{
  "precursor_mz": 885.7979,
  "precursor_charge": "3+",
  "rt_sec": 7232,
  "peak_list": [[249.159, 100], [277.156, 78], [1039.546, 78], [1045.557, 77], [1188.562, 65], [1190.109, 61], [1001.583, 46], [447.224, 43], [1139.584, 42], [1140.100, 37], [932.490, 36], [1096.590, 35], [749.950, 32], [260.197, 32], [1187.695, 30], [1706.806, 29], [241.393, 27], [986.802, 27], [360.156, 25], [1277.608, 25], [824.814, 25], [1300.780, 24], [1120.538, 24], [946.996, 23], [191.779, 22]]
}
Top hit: IYTSIGEDYDERVLPSITTEILK
P(correct): 90%
Not ruled out: none found
Modified residues: none | Chemical formula: C119H191N27O41 | Share of listed intensity explained: 49% | Bond coverage: 6 of 22 | Precursor neutral mass: 2654.372 Da
Peak identities: 249.159: a2, 260.197: y2, 277.156: b2, 447.224: b4-18, 749.950: y13(2+), 1001.583: y9, 1039.546: y18(2+), 1139.584: y20(2+), 1190.109: y21(2+)

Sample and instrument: The sample originates from Mus musculus. Proteins were subjected to digestion with trypsin. Acquisition: HCD on Orbitrap Exploris 480.